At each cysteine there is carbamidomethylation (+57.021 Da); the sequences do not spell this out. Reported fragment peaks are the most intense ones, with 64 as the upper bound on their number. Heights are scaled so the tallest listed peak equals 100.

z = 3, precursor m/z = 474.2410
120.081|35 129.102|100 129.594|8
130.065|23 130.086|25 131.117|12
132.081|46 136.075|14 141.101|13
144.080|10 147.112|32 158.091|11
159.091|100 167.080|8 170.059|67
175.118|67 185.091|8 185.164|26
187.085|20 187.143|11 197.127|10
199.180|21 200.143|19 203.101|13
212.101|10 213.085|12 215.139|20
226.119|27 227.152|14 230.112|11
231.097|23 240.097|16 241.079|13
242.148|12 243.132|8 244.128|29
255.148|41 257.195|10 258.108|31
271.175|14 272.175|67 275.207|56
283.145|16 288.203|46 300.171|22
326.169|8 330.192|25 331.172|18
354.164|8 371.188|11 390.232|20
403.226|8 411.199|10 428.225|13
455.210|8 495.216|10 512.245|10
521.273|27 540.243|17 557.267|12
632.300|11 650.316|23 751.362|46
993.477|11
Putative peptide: WIQEITEMDKK - 99%
Modified residues: none
Theoretical neutral mass: 1419.7068 Da
Precursor error: -4.0 ppm
Bond coverage: 9 of 10
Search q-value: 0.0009
Protein: Testis-expressed protein 30 (Tex30, Q3TUU5)
Organism: Mus musculus
Precursor neutral mass: 1419.701 Da
Fragment assignments: 147.112 (y1 +K) | 275.207 (y2 +K) | 390.232 (y3 +D) | 521.273 (y4 +M) | 650.316 (y5 +E) | 751.362 (y6 +T) | 993.477 (y8 +EI) | 300.171 (b2 +WI) | 428.225 (b3 +Q) | 557.267 (b4 +E) | 129.102 (y1-H2O) | 130.086 (y1-NH3) | 257.195 (y2-H2O) | 129.594 (y2-NH3(2+)) | 632.300 (y5-H2O) | 411.199 (b3-NH3) | 540.243 (b4-NH3) | 272.175 (a2) | 371.188 (IQE internal) | 159.091 (Imm-W)

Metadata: Sampled organism(s): Mus musculus. Recorded for this sample: material: male germ cells; fraction: fraction 2. Digest: trypsin. Instrument = Q Exactive HF; fragmentation = HCD.